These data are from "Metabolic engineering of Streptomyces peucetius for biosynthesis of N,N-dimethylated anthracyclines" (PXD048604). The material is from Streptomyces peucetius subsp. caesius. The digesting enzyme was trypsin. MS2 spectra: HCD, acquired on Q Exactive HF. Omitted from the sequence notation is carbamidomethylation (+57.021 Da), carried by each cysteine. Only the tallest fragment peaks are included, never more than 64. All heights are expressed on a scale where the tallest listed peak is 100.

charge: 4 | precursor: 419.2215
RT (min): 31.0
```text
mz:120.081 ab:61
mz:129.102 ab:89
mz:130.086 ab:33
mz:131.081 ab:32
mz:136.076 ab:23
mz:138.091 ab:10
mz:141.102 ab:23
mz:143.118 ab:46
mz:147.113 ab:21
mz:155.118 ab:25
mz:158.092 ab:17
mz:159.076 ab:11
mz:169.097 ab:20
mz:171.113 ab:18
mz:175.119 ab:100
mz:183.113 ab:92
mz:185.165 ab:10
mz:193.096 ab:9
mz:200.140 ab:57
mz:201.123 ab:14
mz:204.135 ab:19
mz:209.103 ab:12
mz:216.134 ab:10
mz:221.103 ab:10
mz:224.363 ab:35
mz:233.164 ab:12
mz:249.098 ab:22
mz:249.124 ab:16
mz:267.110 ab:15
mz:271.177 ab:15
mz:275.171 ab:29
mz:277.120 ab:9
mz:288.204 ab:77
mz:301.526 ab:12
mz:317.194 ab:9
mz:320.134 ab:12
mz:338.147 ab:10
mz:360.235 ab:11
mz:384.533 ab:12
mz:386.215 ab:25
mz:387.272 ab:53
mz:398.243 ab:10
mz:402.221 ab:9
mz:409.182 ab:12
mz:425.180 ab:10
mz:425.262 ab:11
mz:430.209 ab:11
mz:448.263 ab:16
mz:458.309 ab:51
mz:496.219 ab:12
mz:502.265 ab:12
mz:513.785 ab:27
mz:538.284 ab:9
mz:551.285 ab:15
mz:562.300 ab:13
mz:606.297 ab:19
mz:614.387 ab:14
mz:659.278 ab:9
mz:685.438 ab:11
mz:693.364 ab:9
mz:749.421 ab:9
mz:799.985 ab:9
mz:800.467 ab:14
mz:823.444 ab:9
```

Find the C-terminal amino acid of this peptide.
Arginine, i.e. R.

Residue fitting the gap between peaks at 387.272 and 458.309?
The gap comes to 71.037. The residue that fits is alanine (A), residue mass 71.037.

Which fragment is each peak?
131.081 a2 | 136.076 Imm-Y | 158.092 y1-NH3 | 159.076 b2 | 175.119 y1 | 271.177 y2-NH3 | 288.204 y2 | 320.134 AEH-H2O internal | 338.147 AEH internal | 387.272 y3 | 409.182 AEHA internal | 425.180 b4 | 458.309 y4 | 496.219 b5 | 659.278 b6 | 685.438 y7 | 800.467 y8

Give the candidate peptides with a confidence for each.
SAEHAYSKDGGLAVLR
Certainty: secure
Lower-ranked matches: n/a

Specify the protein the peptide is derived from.
Dihydroxy-acid dehydratase (ilvD, A0ABY6I9G1), residues 417 to 432.

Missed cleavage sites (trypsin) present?
Uncut after K8; total 1.